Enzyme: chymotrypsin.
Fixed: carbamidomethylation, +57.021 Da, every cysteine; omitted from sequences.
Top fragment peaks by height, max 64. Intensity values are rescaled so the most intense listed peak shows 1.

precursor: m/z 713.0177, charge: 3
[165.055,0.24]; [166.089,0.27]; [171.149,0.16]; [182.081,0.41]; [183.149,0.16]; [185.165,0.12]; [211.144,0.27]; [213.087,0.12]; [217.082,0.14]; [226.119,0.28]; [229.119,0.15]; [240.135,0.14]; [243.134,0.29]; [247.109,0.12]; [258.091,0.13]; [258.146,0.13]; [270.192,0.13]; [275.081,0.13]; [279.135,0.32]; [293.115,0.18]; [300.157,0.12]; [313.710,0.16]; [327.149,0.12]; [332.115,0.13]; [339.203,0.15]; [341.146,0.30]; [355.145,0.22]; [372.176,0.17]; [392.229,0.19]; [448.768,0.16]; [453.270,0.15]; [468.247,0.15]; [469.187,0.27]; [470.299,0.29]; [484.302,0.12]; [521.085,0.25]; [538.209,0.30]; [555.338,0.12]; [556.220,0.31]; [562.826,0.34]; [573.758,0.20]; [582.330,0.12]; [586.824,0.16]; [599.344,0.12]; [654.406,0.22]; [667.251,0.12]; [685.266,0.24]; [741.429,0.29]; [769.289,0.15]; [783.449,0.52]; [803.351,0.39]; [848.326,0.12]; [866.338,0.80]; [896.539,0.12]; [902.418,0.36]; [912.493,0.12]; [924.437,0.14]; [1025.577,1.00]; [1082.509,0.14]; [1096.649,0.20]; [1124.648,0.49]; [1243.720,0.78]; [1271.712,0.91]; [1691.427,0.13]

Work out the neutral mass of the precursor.
(m/z − 1.00728) × 3 = 2136.031 Da.

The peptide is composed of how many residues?
Residues: 18.

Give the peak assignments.
182.08: y1; 293.12: y2-H2O; 300.16: AVE internal; 355.15: PPC internal; 372.18: EIE internal; 392.23: b7++; 448.77: b8++; 469.19: PPCN internal; 484.30: b4; 555.34: b5; 556.22: PPCNS internal; 562.83: b10++; 654.41: b6; 685.27: PPCNSE internal; 769.29: y6; 783.45: b7; 848.33: y7-H2O; 866.34: y7; 896.54: b8; 1025.58: b9; 1096.65: a10; 1124.65: b10; 1243.72: a11; 1271.71: b11

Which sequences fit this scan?
1. RKAQAVEIEVFPPCNSEY - 0.99